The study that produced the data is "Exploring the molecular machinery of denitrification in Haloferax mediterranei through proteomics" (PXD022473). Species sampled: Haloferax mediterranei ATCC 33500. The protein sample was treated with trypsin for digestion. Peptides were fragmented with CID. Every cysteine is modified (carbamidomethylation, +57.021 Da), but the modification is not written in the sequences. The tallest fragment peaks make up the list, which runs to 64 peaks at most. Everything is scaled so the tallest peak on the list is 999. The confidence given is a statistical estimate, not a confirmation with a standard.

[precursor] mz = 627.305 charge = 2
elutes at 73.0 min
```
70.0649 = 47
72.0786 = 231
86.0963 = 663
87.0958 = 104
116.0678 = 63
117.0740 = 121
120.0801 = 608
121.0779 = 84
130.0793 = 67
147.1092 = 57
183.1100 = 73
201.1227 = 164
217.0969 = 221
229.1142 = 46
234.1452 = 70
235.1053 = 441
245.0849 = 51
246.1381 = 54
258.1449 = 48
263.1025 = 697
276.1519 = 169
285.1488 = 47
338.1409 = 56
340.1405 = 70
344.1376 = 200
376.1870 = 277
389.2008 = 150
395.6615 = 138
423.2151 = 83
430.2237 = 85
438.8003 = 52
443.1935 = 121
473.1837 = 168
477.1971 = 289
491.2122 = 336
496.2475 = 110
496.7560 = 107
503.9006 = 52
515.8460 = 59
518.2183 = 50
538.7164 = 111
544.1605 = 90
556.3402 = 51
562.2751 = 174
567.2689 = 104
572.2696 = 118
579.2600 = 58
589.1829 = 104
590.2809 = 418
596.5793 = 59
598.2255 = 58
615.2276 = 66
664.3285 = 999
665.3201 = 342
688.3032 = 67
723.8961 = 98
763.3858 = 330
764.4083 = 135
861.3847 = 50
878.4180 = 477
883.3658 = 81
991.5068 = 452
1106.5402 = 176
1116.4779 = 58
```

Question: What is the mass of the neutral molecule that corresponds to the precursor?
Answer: In daltons, 1252.595, from (m/z − 1.00728) × 2.

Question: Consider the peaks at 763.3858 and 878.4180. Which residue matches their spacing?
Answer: A gap of 115.0322 fits aspartate (D), residue mass 115.0269.

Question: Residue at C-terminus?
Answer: Lysine (K)

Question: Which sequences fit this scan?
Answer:
1. FDLDVPSGFEK (99%)

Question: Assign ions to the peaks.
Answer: y2 (276.1519) | y5 (567.2689) | y6 (664.3285) | y7 (763.3858) | y8 (878.4180) | y9 (991.5068) | y10 (1106.5402) | b2 (263.1025) | b3 (376.1870) | b4 (491.2122) | b5 (590.2809) | y2-H2O (258.1449) | y8-NH3 (861.3847) | b5-H2O (572.2696) | a2 (235.1053) | imm P (70.0649) | imm V (72.0786) | imm L/I (86.0963) | imm F (120.0801)

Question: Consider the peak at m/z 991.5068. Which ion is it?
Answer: The ion y9 gives the peak at m/z 991.5068; it corresponds to the last 9 residues (LDVPSGFEK), charge 1+.

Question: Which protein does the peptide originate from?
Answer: Gluconate dehydratase (gnaD, I3R4V0), residues 186 to 196.

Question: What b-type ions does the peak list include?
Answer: b2, b3, b4 and b5.